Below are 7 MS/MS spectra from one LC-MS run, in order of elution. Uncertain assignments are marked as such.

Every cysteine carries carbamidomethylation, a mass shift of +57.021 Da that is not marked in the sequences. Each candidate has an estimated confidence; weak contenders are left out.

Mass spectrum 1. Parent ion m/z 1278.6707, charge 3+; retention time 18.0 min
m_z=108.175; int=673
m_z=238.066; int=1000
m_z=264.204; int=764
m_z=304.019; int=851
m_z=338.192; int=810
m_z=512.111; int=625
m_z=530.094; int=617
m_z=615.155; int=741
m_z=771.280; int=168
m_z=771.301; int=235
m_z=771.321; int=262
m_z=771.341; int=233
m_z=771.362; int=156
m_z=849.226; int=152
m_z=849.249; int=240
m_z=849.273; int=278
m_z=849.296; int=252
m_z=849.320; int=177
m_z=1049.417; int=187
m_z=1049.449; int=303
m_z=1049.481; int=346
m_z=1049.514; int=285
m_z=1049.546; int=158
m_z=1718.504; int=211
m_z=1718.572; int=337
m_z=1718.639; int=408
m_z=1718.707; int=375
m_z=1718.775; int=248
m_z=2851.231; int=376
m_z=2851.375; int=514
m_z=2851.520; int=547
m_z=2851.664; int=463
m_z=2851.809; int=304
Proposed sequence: unassigned

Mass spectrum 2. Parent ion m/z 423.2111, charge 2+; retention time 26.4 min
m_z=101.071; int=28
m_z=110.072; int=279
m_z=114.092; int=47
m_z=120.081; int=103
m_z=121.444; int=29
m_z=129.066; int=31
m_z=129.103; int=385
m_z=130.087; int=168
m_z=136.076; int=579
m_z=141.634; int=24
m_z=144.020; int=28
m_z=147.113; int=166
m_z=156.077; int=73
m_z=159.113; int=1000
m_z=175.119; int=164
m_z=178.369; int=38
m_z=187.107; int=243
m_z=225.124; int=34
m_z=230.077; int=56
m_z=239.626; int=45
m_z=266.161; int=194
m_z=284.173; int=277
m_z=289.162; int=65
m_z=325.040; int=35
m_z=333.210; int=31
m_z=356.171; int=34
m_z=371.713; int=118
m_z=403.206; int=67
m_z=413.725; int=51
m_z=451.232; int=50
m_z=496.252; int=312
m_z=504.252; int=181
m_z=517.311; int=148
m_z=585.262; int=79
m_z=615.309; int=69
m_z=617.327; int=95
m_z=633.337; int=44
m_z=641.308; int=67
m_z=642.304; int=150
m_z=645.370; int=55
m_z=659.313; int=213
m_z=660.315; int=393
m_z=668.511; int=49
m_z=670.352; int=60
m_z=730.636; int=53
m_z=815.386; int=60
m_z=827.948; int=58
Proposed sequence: SVYPDHK [tentative]
Fragment assignments:
m_z=101.071; int=28; assignment=unknown
m_z=110.072; int=279; assignment=imm H
m_z=114.092; int=47; assignment=unknown
m_z=120.081; int=103; assignment=unknown
m_z=121.444; int=29; assignment=unknown
m_z=129.066; int=31; assignment=unknown
m_z=129.103; int=385; assignment=y1-H2O
m_z=130.087; int=168; assignment=y1-NH3
m_z=136.076; int=579; assignment=imm Y
m_z=141.634; int=24; assignment=unknown
m_z=144.020; int=28; assignment=unknown
m_z=147.113; int=166; assignment=y1
m_z=156.077; int=73; assignment=unknown
m_z=159.113; int=1000; assignment=a2
m_z=175.119; int=164; assignment=unknown
m_z=178.369; int=38; assignment=unknown
m_z=187.107; int=243; assignment=b2
m_z=225.124; int=34; assignment=unknown
m_z=230.077; int=56; assignment=unknown
m_z=239.626; int=45; assignment=y4-H2O^2
m_z=266.161; int=194; assignment=y2-H2O
m_z=284.173; int=277; assignment=y2
m_z=289.162; int=65; assignment=unknown
m_z=325.040; int=35; assignment=unknown
m_z=333.210; int=31; assignment=unknown
m_z=356.171; int=34; assignment=unknown
m_z=371.713; int=118; assignment=unknown
m_z=403.206; int=67; assignment=unknown
m_z=413.725; int=51; assignment=unknown
m_z=451.232; int=50; assignment=unknown
m_z=496.252; int=312; assignment=y4
m_z=504.252; int=181; assignment=unknown
m_z=517.311; int=148; assignment=unknown
m_z=585.262; int=79; assignment=unknown
m_z=615.309; int=69; assignment=unknown
m_z=617.327; int=95; assignment=unknown
m_z=633.337; int=44; assignment=unknown
m_z=641.308; int=67; assignment=y5-H2O
m_z=642.304; int=150; assignment=unknown
m_z=645.370; int=55; assignment=unknown
m_z=659.313; int=213; assignment=y5
m_z=660.315; int=393; assignment=unknown
m_z=668.511; int=49; assignment=unknown
m_z=670.352; int=60; assignment=unknown
m_z=730.636; int=53; assignment=unknown
m_z=815.386; int=60; assignment=unknown
m_z=827.948; int=58; assignment=unknown

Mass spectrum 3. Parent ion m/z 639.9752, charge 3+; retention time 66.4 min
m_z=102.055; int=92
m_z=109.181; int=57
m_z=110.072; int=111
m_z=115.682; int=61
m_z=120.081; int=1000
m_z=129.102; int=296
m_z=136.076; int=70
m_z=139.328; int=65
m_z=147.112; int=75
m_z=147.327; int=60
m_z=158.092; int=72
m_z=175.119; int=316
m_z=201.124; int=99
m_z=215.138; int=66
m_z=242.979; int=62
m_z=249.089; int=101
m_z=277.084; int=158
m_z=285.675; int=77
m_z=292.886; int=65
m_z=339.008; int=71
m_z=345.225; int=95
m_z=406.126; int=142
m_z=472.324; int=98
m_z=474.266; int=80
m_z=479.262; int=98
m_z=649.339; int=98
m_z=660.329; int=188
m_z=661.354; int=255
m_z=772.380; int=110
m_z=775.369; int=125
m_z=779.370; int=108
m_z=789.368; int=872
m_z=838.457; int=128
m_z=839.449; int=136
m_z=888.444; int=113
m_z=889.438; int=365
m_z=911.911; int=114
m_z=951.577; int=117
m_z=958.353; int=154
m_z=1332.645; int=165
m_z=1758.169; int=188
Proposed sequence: no confident match

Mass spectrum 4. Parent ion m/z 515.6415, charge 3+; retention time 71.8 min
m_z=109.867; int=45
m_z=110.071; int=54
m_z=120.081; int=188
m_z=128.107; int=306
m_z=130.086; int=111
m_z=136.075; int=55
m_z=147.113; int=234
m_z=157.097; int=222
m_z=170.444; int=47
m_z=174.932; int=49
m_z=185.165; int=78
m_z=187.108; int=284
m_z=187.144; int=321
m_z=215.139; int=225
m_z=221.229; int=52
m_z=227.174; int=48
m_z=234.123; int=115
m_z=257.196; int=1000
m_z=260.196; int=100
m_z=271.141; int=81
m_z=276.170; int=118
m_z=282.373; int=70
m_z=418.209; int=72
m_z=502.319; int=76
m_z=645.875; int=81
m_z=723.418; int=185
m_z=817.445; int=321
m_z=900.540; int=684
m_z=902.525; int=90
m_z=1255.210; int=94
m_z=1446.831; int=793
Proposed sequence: VGVNFKPSTILELK [good]
Fragment assignments:
m_z=109.867; int=45; assignment=unknown
m_z=110.071; int=54; assignment=unknown
m_z=120.081; int=188; assignment=imm F
m_z=128.107; int=306; assignment=unknown
m_z=130.086; int=111; assignment=y1-NH3
m_z=136.075; int=55; assignment=unknown
m_z=147.113; int=234; assignment=y1
m_z=157.097; int=222; assignment=b2
m_z=170.444; int=47; assignment=unknown
m_z=174.932; int=49; assignment=unknown
m_z=185.165; int=78; assignment=unknown
m_z=187.108; int=284; assignment=unknown
m_z=187.144; int=321; assignment=unknown
m_z=215.139; int=225; assignment=unknown
m_z=221.229; int=52; assignment=unknown
m_z=227.174; int=48; assignment=unknown
m_z=234.123; int=115; assignment=unknown
m_z=257.196; int=1000; assignment=unknown
m_z=260.196; int=100; assignment=y2
m_z=271.141; int=81; assignment=int. GVN
m_z=276.170; int=118; assignment=unknown
m_z=282.373; int=70; assignment=unknown
m_z=418.209; int=72; assignment=int. GVNF
m_z=502.319; int=76; assignment=y4
m_z=645.875; int=81; assignment=unknown
m_z=723.418; int=185; assignment=y13^2
m_z=817.445; int=321; assignment=unknown
m_z=900.540; int=684; assignment=y8
m_z=902.525; int=90; assignment=unknown
m_z=1255.210; int=94; assignment=unknown
m_z=1446.831; int=793; assignment=unknown

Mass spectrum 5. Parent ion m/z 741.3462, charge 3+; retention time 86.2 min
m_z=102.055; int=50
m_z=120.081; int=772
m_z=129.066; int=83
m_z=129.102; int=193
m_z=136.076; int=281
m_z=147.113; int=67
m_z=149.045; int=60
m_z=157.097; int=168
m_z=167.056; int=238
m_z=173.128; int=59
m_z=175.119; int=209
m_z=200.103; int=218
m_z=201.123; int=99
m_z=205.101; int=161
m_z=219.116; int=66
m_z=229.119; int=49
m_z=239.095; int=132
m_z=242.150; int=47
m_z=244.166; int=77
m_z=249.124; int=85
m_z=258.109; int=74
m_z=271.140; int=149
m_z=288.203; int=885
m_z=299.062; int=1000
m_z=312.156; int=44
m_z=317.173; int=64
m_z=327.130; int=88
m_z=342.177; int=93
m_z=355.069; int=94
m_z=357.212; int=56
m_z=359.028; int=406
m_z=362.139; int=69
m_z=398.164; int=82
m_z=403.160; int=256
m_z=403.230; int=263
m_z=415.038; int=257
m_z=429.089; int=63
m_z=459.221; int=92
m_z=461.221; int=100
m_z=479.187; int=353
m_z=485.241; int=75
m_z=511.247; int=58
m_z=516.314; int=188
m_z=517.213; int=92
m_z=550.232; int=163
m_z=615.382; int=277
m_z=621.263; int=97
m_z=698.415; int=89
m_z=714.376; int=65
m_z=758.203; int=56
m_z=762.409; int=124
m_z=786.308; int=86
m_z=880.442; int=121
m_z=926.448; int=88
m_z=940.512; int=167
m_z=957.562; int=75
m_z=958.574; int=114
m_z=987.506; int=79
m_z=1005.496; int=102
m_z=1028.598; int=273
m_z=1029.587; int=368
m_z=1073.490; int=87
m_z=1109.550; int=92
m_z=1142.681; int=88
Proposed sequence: EQYFAM(ox)VDAFNQM(ox)VLDLR [good]
Fragment assignments:
m_z=102.055; int=50; assignment=a1
m_z=120.081; int=772; assignment=imm F
m_z=129.066; int=83; assignment=unknown
m_z=129.102; int=193; assignment=unknown
m_z=136.076; int=281; assignment=imm Y
m_z=147.113; int=67; assignment=unknown
m_z=149.045; int=60; assignment=unknown
m_z=157.097; int=168; assignment=unknown
m_z=167.056; int=238; assignment=unknown
m_z=173.128; int=59; assignment=unknown
m_z=175.119; int=209; assignment=y1
m_z=200.103; int=218; assignment=unknown
m_z=201.123; int=99; assignment=unknown
m_z=205.101; int=161; assignment=unknown
m_z=219.116; int=66; assignment=unknown
m_z=229.119; int=49; assignment=unknown
m_z=239.095; int=132; assignment=unknown
m_z=242.150; int=47; assignment=unknown
m_z=244.166; int=77; assignment=unknown
m_z=249.124; int=85; assignment=unknown
m_z=258.109; int=74; assignment=b2
m_z=271.140; int=149; assignment=unknown
m_z=288.203; int=885; assignment=y2
m_z=299.062; int=1000; assignment=unknown
m_z=312.156; int=44; assignment=unknown
m_z=317.173; int=64; assignment=unknown
m_z=327.130; int=88; assignment=unknown
m_z=342.177; int=93; assignment=unknown
m_z=355.069; int=94; assignment=unknown
m_z=357.212; int=56; assignment=unknown
m_z=359.028; int=406; assignment=unknown
m_z=362.139; int=69; assignment=int. M(ox)VD
m_z=398.164; int=82; assignment=unknown
m_z=403.160; int=256; assignment=b3-H2O
m_z=403.230; int=263; assignment=y3
m_z=415.038; int=257; assignment=unknown
m_z=429.089; int=63; assignment=unknown
m_z=459.221; int=92; assignment=unknown
m_z=461.221; int=100; assignment=unknown
m_z=479.187; int=353; assignment=unknown
m_z=485.241; int=75; assignment=unknown
m_z=511.247; int=58; assignment=unknown
m_z=516.314; int=188; assignment=y4
m_z=517.213; int=92; assignment=unknown
m_z=550.232; int=163; assignment=b4-H2O
m_z=615.382; int=277; assignment=y5
m_z=621.263; int=97; assignment=b5-H2O
m_z=698.415; int=89; assignment=y6-CH4SO
m_z=714.376; int=65; assignment=unknown
m_z=758.203; int=56; assignment=unknown
m_z=762.409; int=124; assignment=unknown
m_z=786.308; int=86; assignment=b6
m_z=880.442; int=121; assignment=unknown
m_z=926.448; int=88; assignment=unknown
m_z=940.512; int=167; assignment=unknown
m_z=957.562; int=75; assignment=unknown
m_z=958.574; int=114; assignment=unknown
m_z=987.506; int=79; assignment=unknown
m_z=1005.496; int=102; assignment=unknown
m_z=1028.598; int=273; assignment=unknown
m_z=1029.587; int=368; assignment=unknown
m_z=1073.490; int=87; assignment=unknown
m_z=1109.550; int=92; assignment=unknown
m_z=1142.681; int=88; assignment=unknown

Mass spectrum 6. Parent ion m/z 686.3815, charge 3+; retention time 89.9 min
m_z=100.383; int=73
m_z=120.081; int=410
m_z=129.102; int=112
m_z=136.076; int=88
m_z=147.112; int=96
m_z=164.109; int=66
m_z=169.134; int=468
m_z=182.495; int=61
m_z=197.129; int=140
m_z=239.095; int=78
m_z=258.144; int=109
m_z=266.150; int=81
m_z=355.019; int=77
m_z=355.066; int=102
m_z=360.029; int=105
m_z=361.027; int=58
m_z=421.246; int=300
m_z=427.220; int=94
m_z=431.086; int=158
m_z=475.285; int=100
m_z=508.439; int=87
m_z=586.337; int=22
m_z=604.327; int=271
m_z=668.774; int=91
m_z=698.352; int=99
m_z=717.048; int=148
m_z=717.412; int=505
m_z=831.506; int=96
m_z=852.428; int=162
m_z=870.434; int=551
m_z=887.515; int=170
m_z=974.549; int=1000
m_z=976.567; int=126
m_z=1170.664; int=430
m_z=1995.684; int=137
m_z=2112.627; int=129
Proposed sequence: unassigned

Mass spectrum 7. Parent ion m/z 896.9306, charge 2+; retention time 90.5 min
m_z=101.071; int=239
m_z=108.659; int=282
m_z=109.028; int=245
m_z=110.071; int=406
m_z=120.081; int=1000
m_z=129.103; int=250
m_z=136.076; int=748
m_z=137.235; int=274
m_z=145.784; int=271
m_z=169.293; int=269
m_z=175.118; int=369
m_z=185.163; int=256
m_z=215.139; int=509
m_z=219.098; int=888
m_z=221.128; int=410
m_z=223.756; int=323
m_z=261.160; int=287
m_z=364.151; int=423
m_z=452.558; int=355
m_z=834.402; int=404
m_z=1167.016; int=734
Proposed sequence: no confident match

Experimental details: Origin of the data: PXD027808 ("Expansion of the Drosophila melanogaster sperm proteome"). Sample organism: Drosophila melanogaster. Experimental condition: strain: w1118; material: sperm from seminal vesicles; time: 7 days old; medium: cornmeal medium. The digestion used trypsin. The spectra were recorded on Q Exactive.